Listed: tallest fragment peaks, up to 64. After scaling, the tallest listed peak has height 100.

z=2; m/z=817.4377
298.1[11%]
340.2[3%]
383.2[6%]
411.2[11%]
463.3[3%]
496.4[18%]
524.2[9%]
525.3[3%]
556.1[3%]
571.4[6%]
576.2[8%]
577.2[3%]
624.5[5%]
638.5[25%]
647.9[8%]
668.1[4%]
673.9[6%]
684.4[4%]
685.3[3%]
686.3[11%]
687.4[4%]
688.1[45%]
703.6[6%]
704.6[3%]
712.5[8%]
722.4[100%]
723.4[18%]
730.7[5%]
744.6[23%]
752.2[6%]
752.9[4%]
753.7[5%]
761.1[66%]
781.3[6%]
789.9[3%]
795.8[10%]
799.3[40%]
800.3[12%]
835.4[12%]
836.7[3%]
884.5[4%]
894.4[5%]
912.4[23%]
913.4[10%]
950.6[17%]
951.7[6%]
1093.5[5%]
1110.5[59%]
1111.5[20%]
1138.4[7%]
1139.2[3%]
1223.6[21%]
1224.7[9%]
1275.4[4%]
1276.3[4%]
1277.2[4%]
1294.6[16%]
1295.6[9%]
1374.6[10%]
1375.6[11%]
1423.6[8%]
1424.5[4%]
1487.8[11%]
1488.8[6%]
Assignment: IPEAIC(+57.02)DIPEHVIK
Certainty: confident
Not ruled out: none in contention
Mods: carbamidomethylation on C6
Chemical formula: C73H120N18O22S
Theoretical neutral mass: 1632.8545 Da
Precursor mass error: +3.9 ppm
Cleavages seen: 11 of 13
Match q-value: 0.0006
Taxon: Trypanosoma brucei
Neutral mass: 1632.861 Da
Order taken from the database: P9-E10, H11-V12
Labelled peaks: 340.2: b3, 383.2: a4, 411.2: b4, 496.4: y4, 524.2: b5, 525.3: b5 iso1, 647.9: y11(2+), 684.4: b6, 688.1: b12(2+), 712.5: y12(2+), 722.4: y6, 723.4: y6 iso1, 744.6: b13(2+), 761.1: y13(2+), 781.3: b7-18, 799.3: b7, 800.3: b7 iso1, 835.4: y7, 894.4: b8-18, 912.4: b8, 913.4: b8 iso1, 950.6: y8, 951.7: y8 iso1, 1093.5: y9-17, 1110.5: y9, 1111.5: y9 iso1, 1138.4: b10, 1223.6: y10, 1224.7: y10 iso1, 1294.6: y11, 1295.6: y11 iso1, 1374.6: b12, 1423.6: y12, 1424.5: y12 iso1, 1487.8: b13, 1488.8: b13 iso1

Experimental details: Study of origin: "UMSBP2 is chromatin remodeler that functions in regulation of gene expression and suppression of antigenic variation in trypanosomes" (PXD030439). This sample is of Trypanosoma brucei origin. Experimental condition: material: cell lysate; treatment: affinity pull-down with TbUMSBP2 bait; extract: high-salt eluate, SDS-PAGE gel band, tryptic digest. Proteolysis: trypsin. How were the spectra acquired? On LTQ Orbitrap, using CID. Expect fragment mass errors of up to 0.5 m/z.